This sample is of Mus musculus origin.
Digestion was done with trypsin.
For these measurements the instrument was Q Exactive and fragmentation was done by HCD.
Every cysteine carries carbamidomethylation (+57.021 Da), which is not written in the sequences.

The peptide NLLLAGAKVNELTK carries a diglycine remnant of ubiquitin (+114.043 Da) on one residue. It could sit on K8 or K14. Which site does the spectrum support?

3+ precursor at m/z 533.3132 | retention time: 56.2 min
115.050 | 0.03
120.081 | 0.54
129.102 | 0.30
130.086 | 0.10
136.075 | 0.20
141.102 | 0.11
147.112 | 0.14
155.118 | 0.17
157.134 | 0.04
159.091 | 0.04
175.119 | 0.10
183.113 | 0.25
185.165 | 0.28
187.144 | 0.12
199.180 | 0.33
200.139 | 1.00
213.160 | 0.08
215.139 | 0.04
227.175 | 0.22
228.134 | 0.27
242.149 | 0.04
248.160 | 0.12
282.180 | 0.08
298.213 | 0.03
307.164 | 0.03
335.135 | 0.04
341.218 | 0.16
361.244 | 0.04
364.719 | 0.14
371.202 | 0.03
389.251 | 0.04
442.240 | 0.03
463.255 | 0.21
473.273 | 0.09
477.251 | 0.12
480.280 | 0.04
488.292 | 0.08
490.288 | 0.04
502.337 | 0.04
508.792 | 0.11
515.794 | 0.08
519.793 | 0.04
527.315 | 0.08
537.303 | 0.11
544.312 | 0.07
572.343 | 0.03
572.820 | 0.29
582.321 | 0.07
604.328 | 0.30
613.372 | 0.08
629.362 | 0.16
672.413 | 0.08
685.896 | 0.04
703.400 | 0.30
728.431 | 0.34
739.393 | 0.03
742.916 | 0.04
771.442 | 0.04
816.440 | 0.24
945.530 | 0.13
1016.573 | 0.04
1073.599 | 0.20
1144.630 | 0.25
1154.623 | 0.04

Putting the modification on K8 matches y1 at 147.112, y2 at 248.160 and y6 at 703.400; putting it on K14 does not. With the modification at K8, the peptide reads NLLLAGAK(gg)VNELTK.

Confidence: 0.99
Fragment ions:
mz,ion
200.139,a2
199.180,LL-CO internal
703.400,y6
129.102,y1-H2O
604.328,y5
572.820,y10(2+)
228.134,b2
1144.630,y10
227.175,LL internal
1073.599,y9
629.362,y11(2+)
341.218,b3
147.112,y1
945.530,y7
248.160,y2
187.144,LT-CO internal
537.303,y9(2+)
508.792,y8(2+)
130.086,y1-NH3
473.273,y7(2+)
527.315,parent-H2O(3+)
361.244,y3
1016.573,y8
490.288,y4
242.149,LAG internal
685.896,y12(2+)
215.139,LT internal
298.213,LLA internal
442.240,AGAK(gg) internal
371.202,GAK(gg) internal